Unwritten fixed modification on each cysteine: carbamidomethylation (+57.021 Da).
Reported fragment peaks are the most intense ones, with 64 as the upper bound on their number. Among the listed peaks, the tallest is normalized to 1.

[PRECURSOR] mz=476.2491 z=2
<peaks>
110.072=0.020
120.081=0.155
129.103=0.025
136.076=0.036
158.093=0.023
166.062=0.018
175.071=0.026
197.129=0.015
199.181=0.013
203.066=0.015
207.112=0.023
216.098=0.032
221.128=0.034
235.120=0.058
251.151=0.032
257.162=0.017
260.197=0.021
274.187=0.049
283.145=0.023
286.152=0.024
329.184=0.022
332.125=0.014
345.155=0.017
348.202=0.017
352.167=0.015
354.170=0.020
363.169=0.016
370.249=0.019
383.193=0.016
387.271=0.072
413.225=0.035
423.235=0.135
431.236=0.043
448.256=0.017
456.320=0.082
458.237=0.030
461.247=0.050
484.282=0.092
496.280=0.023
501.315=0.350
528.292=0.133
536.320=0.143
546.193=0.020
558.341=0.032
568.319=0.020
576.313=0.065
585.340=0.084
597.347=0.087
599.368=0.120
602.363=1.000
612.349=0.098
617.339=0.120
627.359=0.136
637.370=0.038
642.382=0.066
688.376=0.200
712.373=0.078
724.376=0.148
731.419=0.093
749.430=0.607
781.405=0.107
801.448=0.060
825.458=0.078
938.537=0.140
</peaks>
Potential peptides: {"DSFTNIVR": "high, 99%"}
Mods: none
Formula: C41H66N12O14
Explained intensity: 48%
Bonds covered: 5 of 7
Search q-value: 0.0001
Protein: cAMP-dependent protein kinase regulatory subunit (BN1205_089740, A0A0F7UTU3)
Protein positions: 231-238
Order not fixed by the main ion series: D1-S2, V7-R8
Assignments: 602.363 (y5+), 749.430 (y6+), 501.315 (y4+), 120.081 (imm F), 731.419 (y6-H2O+), 585.340 (y5-NH3+), 387.271 (y3+), 274.187 (y2+), 216.098 (internal-TN), 175.071 (a2+), 158.093 (y1-NH3+), 329.184 (internal-TNI), 370.249 (y3-NH3+), 257.162 (y2-NH3+), 345.155 (internal-FTN-H2O), 363.169 (internal-FTN), 203.066 (b2+), 332.125 (b3-H2O+)

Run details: The study's record names Homo sapiens and Toxoplasma gondii RH. Conditions of this sample: strain: RH AP2XII-1 mAID / AP2XI-2 mAID; material: infected human foreskin fibroblast cells; genotype: AP2XII-1 and AP2XI-2 conditional double knockdown (auxin-inducible degron); treatment: indole-3-acetic acid (AP2 depletion); time: 48 h; medium: DMEM with 10% fetal bovine serum. Peptides were produced with trypsin as the protease. Analysis was carried out on Q Exactive HF.